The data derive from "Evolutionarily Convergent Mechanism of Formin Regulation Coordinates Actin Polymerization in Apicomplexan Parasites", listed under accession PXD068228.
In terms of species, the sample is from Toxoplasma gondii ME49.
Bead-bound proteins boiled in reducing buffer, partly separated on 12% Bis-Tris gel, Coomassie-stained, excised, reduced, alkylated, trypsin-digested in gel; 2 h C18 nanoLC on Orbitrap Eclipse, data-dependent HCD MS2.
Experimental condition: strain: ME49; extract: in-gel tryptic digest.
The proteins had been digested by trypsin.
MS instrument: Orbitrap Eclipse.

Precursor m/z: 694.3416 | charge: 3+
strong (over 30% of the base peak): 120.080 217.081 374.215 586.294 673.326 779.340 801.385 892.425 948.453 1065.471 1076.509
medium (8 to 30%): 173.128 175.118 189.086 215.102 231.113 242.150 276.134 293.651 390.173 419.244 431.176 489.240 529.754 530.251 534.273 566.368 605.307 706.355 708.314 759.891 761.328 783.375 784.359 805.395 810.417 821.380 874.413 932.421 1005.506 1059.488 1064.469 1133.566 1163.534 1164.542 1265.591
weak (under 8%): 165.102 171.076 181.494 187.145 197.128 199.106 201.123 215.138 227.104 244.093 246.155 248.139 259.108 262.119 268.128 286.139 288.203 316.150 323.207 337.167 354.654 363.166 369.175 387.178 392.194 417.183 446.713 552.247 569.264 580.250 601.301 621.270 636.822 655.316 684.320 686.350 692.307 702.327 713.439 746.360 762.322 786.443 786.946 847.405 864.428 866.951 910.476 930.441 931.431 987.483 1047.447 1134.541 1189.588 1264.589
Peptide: SPTMYQALIQFQSPDQAR, 0.98
Modified residues: none
Monoisotopic mass: 2080.0048 Da
Error: -0.9 ppm
Bond coverage: 14 of 17
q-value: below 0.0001
Protein's organism: Toxoplasma gondii
Precursor neutral mass: 2080.003 Da
Residues the ladder does not order: S1-T3, Q6-A7
Peak labels: 120.080: immonium F, 175.118: y1, 199.106: internal PT, 242.150: internal IQ, 244.093: internal DQ, 246.155: y2, 248.139: internal QF-CO, 268.128: b3-H2O, 276.134: internal QF, 286.139: b3, 293.651: y5++, 337.167: y6++, 363.166: internal YQA, 374.215: y3, 392.194: y7-H2O++, 417.183: b4, 489.240: y4, 529.754: y9-H2O++, 530.251: y9-NH3++, 552.247: a5, 569.264: y5-NH3, 580.250: b5, 586.294: y5, 621.270: internal PTMYQ, 655.316: y6-H2O, 673.326: y6, 692.307: internal PTMYQA, 761.328: b7-H2O, 779.340: b7, 783.375: y7-H2O, 784.359: y7-NH3, 801.385: y7, 864.428: a8, 874.413: b8-H2O, 892.425: b8, 930.441: y8-H2O, 931.431: y8-NH3, 948.453: y8, 1005.506: b9, 1059.488: y9-NH3, 1076.509: y9, 1133.566: b10, 1189.588: y10